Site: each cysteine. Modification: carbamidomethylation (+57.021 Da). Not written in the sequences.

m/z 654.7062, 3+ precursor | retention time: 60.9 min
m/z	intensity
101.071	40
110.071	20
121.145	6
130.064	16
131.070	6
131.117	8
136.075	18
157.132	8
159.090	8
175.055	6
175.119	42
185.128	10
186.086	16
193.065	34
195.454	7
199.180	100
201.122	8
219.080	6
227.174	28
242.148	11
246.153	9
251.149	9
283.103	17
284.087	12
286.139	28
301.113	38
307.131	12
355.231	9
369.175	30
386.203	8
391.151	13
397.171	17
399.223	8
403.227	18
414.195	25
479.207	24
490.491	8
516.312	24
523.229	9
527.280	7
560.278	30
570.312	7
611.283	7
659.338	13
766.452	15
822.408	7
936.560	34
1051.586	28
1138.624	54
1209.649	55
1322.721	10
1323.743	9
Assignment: IIQGDIIASN[Deamidated]GLLHILDR
Confidence: near certain
Elemental formula: C87H148N24O27; Calculated mass: 1961.0946 Da; Error: +1.1 ppm; Intensity explained: 65%; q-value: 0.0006; From protein: Stabilin-2 (STAB2, Q8WWQ8)
Identified fragments: 199.180 a2, 1209.649 y11, 1138.624 y10, 175.119 y1, 101.071 Q immonium, 301.113 int QGD, 936.560 y8, 227.174 b2, 286.139 int GDI, 1051.586 y9, 414.195 int IQGD, 516.312 y4, 110.071 H immonium, 403.227 y3, 186.086 int QG, 766.452 y6, 242.148 int IQ, 1322.721 y12, 185.128 int IA, 355.231 b3, 251.149 int LH, 386.203 y3-NH3, 157.132 int IA-CO, 399.223 int GDII, 527.280 b5

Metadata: This one is from Homo sapiens. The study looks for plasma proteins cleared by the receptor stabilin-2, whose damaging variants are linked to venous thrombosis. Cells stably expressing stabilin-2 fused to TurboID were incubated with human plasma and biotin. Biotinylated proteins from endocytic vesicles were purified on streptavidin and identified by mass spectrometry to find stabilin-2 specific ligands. Sample details: material: cultured cells incubated with human plasma; treatment: human plasma and biotin (TurboID proximity labeling); extract: streptavidin pull-down of biotinylated proteins. The protease used was trypsin. For these measurements the instrument was Q Exactive and fragmentation was done by HCD.